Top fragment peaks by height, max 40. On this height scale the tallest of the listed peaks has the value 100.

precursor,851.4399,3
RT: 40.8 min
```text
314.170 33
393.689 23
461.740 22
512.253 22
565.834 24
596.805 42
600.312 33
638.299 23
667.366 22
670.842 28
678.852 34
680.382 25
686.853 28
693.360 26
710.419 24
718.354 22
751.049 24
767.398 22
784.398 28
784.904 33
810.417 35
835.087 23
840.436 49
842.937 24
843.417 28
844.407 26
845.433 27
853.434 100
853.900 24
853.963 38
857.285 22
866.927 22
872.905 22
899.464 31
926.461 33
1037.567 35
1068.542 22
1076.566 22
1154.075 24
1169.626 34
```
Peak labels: b8 = 767.398, b21²⁺ = 1154.075, b15-H2O²⁺ = 784.904, b16-NH3²⁺ = 866.927, prec-H2O³⁺ = 845.433
First choice: KAVGAPENVANFWTTYTLQNTVK (prob. 0.45); else IAELNPRILC[Carbamidomethyl]FGHGSVLYNHNK (prob. 0.05)
Neutral mass: 2551.298 Da

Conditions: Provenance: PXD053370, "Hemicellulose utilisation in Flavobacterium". The sample was prepared from Flavobacterium sp. F52. Experimental condition: strain: DSM2064 (UW101); material: whole cells; medium: minimal A medium with xyloglucan. Protease for the digest: trypsin. Acquired on Orbitrap Fusion.